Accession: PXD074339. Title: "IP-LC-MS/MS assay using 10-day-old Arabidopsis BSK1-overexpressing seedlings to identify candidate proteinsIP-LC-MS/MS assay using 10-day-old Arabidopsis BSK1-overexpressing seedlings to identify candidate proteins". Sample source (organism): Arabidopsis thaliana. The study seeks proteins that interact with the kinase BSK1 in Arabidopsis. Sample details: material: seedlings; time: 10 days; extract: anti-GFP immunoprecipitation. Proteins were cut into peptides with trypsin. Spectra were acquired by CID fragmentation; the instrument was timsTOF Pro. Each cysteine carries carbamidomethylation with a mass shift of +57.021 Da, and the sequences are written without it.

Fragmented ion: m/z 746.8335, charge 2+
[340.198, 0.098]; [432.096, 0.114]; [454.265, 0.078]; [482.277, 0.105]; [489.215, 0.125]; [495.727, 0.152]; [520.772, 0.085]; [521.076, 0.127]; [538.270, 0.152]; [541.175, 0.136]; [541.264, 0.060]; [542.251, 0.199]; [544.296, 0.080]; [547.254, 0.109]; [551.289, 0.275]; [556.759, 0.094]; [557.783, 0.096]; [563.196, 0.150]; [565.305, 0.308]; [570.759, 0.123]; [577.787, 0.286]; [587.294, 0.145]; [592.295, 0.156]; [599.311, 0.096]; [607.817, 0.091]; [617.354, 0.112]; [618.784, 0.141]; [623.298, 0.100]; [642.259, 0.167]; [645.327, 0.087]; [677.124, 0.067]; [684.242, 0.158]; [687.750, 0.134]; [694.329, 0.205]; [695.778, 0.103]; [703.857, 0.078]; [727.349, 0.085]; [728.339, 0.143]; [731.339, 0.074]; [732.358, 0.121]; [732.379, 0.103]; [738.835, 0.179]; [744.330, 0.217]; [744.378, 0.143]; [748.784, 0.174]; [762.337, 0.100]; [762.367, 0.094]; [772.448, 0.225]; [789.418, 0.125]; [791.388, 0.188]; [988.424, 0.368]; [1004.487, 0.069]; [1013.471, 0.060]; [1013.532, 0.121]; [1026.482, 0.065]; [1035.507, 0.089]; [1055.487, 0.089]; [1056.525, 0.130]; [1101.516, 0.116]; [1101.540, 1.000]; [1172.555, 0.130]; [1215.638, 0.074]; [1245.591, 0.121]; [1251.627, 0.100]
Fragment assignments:
m/z 731.339: y(7)
m/z 489.215: b(4)
m/z 762.337: b(6) +WS
m/z 988.424: b(8) +PE
m/z 1101.516: b(9) +L
m/z 1172.555: b(10) +A
m/z 557.783: y(10)-H2O²⁺
m/z 744.330: b(6)-H2O
m/z 542.251: b(9)-H2O²⁺
Putative peptide: EACKWSPELAAAC, probability 0.70
Observed mass: 1491.652 Da